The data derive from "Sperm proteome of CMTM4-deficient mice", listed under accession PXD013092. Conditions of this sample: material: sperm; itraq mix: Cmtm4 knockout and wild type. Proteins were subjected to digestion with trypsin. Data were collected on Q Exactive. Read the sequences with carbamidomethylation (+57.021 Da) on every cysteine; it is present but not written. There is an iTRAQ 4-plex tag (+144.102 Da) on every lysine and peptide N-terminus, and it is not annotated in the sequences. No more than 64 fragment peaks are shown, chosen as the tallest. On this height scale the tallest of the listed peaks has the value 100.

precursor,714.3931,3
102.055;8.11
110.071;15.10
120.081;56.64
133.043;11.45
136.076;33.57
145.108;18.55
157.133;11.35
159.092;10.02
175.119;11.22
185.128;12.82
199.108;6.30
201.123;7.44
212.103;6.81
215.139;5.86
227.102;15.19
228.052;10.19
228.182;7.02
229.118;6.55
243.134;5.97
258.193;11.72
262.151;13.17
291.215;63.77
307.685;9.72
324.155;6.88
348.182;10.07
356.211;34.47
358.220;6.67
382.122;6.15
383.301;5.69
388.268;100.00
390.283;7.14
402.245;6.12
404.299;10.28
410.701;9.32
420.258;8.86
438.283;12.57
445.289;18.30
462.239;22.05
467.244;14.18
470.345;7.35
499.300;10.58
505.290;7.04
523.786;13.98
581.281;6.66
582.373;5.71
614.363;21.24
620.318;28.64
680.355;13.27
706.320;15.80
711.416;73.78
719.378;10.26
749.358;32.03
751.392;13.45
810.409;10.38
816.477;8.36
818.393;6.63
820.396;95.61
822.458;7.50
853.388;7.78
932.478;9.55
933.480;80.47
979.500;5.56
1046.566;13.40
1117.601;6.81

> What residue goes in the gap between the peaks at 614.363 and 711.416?
It works out to 97.053, which fits proline (P) (residue mass 97.053).

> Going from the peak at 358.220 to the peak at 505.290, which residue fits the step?
Between the peaks lies a gap of 147.070, matching phenylalanine (F), for which the residue mass is 147.068.

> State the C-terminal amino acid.
K, that is, lysine.

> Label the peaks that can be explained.
291.215 -> y1 +K | 388.268 -> y2 +P | 614.363 -> y4 +PE | 307.685 -> y4++ | 711.416 -> y5 +P | 356.211 -> y5++ | 358.220 -> b2 +NV | 505.290 -> b3 +F | 620.318 -> b4 +D | 749.358 -> b5 +E | 820.396 -> b6 +A | 933.480 -> b7 +I | 1046.566 -> b8 +L | 1117.601 -> b9 +A | 499.300 -> y3-H2O | 157.133 -> internal-AI-CO | 185.128 -> internal-AI | 199.108 -> internal-EP-CO | 215.139 -> internal-LE-CO | 227.102 -> internal-EP | 243.134 -> internal-LE | 324.155 -> internal-EPP | 102.055 -> Imm-E | 120.081 -> Imm-F | 145.108 -> whole tag

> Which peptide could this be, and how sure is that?
NVFDEAILAALEPPEPK
Assignment confidence: 0.99

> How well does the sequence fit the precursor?
The calculated m/z equals 714.3959; accordingly, the error equals -4.0 ppm.

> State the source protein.
Cell division control protein 42 homolog (Cdc42, P60766), residues 167 to 183.

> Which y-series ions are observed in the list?
y1, y2, y4 and y5.

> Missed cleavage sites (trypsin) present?
Zero missed sites.